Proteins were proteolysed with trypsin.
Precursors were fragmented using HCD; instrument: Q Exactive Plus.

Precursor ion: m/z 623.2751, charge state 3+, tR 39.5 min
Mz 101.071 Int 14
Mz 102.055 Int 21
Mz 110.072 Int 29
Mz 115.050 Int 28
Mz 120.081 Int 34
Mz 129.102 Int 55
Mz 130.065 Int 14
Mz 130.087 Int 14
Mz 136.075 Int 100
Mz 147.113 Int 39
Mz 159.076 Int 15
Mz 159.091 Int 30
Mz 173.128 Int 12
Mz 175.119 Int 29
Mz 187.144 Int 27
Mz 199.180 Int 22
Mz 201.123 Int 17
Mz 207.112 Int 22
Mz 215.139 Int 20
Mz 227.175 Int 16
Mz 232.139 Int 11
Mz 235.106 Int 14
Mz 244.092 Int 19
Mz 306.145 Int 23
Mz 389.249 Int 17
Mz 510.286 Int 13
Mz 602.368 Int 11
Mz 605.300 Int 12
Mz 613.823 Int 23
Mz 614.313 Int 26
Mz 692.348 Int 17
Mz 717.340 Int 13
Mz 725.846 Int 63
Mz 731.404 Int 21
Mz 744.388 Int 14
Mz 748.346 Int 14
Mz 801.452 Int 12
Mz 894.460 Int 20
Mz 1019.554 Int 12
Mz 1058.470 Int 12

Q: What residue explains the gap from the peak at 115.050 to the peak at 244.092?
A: The interval measures 129.042 and matches glutamate (E), residue mass 129.043.

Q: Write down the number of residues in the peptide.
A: Residue count: 16.

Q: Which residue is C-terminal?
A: K, lysine.

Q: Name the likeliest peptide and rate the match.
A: GGEEWDDGGAYENVK[+114.0429]K
Certainty: 0.99

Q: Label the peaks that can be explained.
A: immonium E (102.055) | b2 (115.050) | y1-18 (129.102) | y1-17 (130.087) | immonium Y (136.075) | y1 (147.113) | immonium W (159.091) | b3 (244.092) | y2 (389.249) | y4 (602.368) | y5 (731.404) | y12^2 (748.346) | y6 (894.460)

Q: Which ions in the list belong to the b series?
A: b2 and b3.

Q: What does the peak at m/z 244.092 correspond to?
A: The peak at m/z 244.092 is b3: the first 3 residues (GGE), charge 1+.

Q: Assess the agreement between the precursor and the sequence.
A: The error is +0.8 ppm relative to the theoretical m/z of 623.2746.

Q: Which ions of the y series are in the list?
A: y1, y2, y4, y5, y6 and y12.